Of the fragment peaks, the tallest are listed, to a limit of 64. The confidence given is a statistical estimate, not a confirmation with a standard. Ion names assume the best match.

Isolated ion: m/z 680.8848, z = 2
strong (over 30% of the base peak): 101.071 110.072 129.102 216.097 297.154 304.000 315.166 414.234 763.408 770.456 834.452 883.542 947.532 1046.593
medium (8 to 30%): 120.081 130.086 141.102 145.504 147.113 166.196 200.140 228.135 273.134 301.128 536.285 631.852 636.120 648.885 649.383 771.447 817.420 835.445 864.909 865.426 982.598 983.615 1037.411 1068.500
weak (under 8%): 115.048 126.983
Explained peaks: y1 = 147.113, y4 = 536.285, y5 = 649.383, y6 = 763.408, y7 = 834.452, y8 = 947.532, y9 = 1046.593, b3 = 315.166, b4 = 414.234, y1-H2O = 129.102, y1-NH3 = 130.086, y7-CH4SO = 770.456, y7-NH3 = 817.420, y9-CH4SO = 982.598, b3-H2O = 297.154, precursor-CH4SO^2 = 648.885, internal QV-CO = 200.140, internal SQ = 216.097, internal QV = 228.135, immonium Q = 101.071
Rank 1: VSQVIANIM[Oxidation]NKK, very strong, 99%
Modifications: oxidation on M9
Calculated monoisotopic mass: 1359.7544 Da
Precursor mass error: +0.5 ppm
Explained intensity: 67%
Bonds covered: 7 of 11
Residues whose order the peaks leave open: V1-Q3, M9-K11

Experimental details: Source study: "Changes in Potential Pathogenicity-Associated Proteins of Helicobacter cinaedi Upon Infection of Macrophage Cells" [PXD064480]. The sample analysed here came from Helicobacter cinaedi CCUG 18818 = ATCC BAA-847. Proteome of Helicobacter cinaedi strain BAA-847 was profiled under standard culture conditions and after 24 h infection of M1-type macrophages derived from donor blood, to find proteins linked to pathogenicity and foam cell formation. Recorded for this sample: strain: ATCC BAA-847. Digestion enzyme: trypsin. Mass spectrometer: Q Exactive HF.